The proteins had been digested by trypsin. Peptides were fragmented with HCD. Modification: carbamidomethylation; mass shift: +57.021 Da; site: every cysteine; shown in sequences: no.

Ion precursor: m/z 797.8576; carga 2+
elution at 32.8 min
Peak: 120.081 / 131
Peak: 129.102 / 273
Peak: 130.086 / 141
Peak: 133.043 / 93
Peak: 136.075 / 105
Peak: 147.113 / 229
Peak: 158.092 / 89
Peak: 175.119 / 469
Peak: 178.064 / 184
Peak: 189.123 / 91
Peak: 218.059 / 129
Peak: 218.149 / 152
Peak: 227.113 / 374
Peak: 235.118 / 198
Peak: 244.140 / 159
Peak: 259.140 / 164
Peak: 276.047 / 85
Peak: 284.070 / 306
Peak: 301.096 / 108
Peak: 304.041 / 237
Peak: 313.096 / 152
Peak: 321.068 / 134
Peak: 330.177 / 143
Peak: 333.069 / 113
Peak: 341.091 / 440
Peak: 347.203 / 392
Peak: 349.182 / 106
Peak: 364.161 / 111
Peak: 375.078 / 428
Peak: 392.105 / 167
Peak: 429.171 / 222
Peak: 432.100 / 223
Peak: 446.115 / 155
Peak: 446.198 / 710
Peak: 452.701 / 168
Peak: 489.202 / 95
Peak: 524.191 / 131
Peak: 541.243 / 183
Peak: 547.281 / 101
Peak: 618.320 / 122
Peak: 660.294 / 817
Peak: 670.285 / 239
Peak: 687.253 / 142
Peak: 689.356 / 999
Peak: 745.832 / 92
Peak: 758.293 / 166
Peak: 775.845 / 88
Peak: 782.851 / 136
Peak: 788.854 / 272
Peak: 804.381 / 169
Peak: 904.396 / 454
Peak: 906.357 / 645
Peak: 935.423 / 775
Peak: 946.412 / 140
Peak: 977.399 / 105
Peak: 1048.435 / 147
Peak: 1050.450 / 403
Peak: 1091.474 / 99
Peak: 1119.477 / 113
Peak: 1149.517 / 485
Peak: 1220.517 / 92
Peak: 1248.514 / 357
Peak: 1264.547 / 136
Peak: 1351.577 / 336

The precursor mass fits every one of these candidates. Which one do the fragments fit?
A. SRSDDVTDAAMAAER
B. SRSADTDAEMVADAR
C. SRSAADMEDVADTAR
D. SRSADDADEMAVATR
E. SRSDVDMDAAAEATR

Answer: E, SRSDVDMDAAAEATR.

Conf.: secure, 99%
Fragment ions: y7 = 689.356, b6 = 660.294, y9 = 935.423, b4 = 446.198, b8 = 906.357, y11 = 1149.517, y1 = 175.119, y10 = 1050.450, y3 = 347.203, b2-NH3 = 227.113, b12 = 1248.514, y13 = 1351.577, parent-H2O++ = 788.854, b4-NH3 = 429.171, y8 = 804.381, y2-NH3 = 259.140, b2 = 244.140, b10 = 1048.435, y3-NH3 = 330.177, y12 = 1264.547, y6 = 618.320, b11 = 1119.477, b9 = 977.399, y5 = 547.281, a11 = 1091.474, b9++ = 489.202, y14-NH3++ = 745.832, a12 = 1220.517, y1-NH3 = 158.092